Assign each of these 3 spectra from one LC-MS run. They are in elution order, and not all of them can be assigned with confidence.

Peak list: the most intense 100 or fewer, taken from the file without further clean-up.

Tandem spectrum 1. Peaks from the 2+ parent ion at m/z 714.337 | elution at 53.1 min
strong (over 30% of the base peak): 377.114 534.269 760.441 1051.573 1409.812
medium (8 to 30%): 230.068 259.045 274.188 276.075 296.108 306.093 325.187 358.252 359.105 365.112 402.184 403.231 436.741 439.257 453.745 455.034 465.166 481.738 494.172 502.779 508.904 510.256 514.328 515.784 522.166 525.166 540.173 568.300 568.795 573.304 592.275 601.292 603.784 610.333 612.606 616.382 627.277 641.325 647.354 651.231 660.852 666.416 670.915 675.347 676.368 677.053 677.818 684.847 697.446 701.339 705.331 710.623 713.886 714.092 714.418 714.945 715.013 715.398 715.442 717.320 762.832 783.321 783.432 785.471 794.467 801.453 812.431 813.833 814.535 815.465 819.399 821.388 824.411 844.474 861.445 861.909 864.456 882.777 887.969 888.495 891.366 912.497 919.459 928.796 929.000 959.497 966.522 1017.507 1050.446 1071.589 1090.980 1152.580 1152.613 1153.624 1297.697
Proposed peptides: unknown

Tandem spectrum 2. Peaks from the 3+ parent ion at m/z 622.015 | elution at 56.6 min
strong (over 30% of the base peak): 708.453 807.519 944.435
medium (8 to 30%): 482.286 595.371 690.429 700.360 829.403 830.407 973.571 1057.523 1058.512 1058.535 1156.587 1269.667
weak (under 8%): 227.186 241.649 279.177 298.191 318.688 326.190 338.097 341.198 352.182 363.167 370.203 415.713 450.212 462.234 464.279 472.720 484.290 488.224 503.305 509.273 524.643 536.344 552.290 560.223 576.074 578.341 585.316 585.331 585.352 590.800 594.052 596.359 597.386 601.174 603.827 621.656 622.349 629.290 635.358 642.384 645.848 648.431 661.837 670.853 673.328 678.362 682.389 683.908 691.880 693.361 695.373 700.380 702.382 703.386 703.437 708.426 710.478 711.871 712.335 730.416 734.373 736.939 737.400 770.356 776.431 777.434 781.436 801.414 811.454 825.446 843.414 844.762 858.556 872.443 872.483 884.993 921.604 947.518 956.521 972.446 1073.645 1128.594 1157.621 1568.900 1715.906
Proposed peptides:
#1 ETRNEDIAARLIGHIR	strong
Protein's organism: Escherichia coli
Assigned peaks: 241.649 = y4^2; 298.191 = y5^2; 464.279 = y4-H2O; 482.286 = y4; 578.341 = y5-NH3; 595.371 = y5; 682.389 = y12^2; 691.880 = b12^2; 708.453 = y6; 711.871 = b13-NH3^2; 730.416 = y13-H2O^2; 1128.594 = a10; 1156.587 = b10; 1269.667 = b11

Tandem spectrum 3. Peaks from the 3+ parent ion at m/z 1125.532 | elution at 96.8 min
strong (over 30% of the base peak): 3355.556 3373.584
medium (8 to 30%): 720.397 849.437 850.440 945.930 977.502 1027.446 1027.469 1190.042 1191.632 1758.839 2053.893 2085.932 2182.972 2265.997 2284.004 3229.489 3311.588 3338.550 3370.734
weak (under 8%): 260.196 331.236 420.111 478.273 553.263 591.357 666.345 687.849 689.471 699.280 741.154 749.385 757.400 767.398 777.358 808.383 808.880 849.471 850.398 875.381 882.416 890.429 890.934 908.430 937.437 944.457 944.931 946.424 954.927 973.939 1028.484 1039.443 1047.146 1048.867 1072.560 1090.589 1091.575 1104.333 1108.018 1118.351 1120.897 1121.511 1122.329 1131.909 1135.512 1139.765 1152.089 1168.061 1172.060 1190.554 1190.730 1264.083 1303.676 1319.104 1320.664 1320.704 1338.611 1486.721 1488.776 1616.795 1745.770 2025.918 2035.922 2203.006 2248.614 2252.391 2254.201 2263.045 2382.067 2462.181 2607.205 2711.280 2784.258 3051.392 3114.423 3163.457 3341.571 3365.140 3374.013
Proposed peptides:
#1 QVLDNLTMEKSDLEM(ox)QYETLQEELM(ox)ALK	strong
Protein's organism: Homo sapiens
Assigned peaks: 260.196 = y2; 331.236 = y3; 478.273 = y4; 553.263 = b5-NH3; 591.357 = y5; 666.345 = b6-NH3; 720.397 = y6; 767.398 = b7-NH3; 849.437 = y7; 850.440 = y7 isotope; 882.416 = b15^2; 937.437 = b16-H2O^2; 944.457 = y15^2; 977.502 = y8; 1027.469 = b9-NH3; 1072.560 = y9-H2O; 1090.589 = y9; 1191.632 = y10; 1319.104 = b22-H2O^2; 1320.664 = y11; 1616.795 = b14; 1758.839 = y14; 2203.006 = y18; 2462.181 = b21-CH4SO; 2784.258 = b23; 3229.489 = y27-NH3

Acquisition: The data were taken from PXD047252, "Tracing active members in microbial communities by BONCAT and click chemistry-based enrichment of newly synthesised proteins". Species in the dataset: Saccharomyces cerevisiae and Escherichia coli str. K-12 substr. W3110. Conditions of this sample: material: biogas reactor cell suspension; treatment: ethanol with azidohomoalanine; time: 24 h; extract: newly synthesised protein eluate (amino acid-blocked streptavidin beads). Digestion protease: trypsin. For these measurements the instrument was Bruker Daltonics timsTOF series.